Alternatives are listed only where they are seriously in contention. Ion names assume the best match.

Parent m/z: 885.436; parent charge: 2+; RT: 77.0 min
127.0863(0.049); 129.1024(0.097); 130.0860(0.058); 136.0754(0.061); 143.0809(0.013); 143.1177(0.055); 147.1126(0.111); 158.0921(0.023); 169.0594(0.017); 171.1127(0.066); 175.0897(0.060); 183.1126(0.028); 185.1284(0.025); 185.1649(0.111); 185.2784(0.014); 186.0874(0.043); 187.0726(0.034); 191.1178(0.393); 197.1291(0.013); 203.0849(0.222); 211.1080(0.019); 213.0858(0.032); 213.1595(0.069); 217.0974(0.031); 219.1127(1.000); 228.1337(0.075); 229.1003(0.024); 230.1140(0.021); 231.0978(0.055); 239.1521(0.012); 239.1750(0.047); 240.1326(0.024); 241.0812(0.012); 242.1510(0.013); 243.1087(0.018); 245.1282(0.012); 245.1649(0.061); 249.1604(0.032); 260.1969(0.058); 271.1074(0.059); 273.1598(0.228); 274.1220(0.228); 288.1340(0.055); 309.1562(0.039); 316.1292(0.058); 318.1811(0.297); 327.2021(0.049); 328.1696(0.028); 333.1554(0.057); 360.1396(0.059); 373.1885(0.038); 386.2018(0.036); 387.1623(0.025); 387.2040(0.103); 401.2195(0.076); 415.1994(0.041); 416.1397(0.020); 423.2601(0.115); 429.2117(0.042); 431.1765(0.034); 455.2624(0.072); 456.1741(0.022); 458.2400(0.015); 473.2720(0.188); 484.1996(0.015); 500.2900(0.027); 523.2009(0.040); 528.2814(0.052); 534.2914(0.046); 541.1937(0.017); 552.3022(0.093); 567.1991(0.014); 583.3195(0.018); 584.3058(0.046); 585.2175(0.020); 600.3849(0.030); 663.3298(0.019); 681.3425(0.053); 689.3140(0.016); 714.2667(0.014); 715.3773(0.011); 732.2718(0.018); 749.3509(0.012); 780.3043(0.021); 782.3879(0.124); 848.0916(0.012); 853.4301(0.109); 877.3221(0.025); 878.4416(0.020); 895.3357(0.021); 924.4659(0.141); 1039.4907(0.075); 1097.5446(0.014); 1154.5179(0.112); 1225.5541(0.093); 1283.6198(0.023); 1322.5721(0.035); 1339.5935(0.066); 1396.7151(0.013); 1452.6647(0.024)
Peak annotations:
* 219.1127 = b2
* 191.1178 = a2
* 318.1811 = b3
* 924.4659 = y8
* 782.3879 = y6
* 423.2601 = y3
* 1154.5179 = y10
* 147.1126 = y1
* 185.1649 = internal VL-CO
* 853.4301 = y7
* 129.1024 = y1-H2O
* 552.3022 = y4
* 1225.5541 = y11
* 228.1337 = internal LN
* 1039.4907 = y9
* 213.1595 = internal VL
* 1339.5935 = y12
* 171.1127 = internal AV
* 136.0754 = imm(Y)
* 360.1396 = internal TEE
* 130.0860 = y1-NH3
* 260.1969 = y2
* 143.1177 = internal AV-CO
* 231.0978 = internal TE
* 681.3425 = y5
* 528.2814 = b5-NH3
* 327.2021 = internal VLN
* 534.2914 = y4-H2O
* 186.0874 = internal NA
* 523.2009 = internal TEEY
* 1322.5721 = y12-NH3
* 431.1765 = internal ATEE
* 187.0726 = internal AD
* 213.0858 = internal TE-H2O
* 158.0921 = internal NA-CO
* 416.1397 = internal NADD
* 663.3298 = y5-H2O
* 143.0809 = internal AA
Hits:
- FAVLNADDAATEEYIK - very high, 99%
Mods: none
Molecular formula: C79H120N18O28
Matched intensity: 61%
Bond coverage: 14 of 15
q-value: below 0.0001
Organism: Priestia megaterium
Order taken from the database: F1-A2
Apparently also in the isolation window: AMAVLADAFYNQPTQK, 2+, precursor 884.44. Ions: b2 203.0849, b3 274.1220, b4 373.1885, y4 473.2720, y6 715.3773, y7 878.4416

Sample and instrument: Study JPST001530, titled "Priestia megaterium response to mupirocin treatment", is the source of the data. This sample is of Priestia megaterium NBRC 15308 = ATCC 14581 origin. Experimental condition: strain: NBRC 15308 (ATCC 14581). The protein sample was treated with trypsin for digestion. Instrument of acquisition: Q Exactive.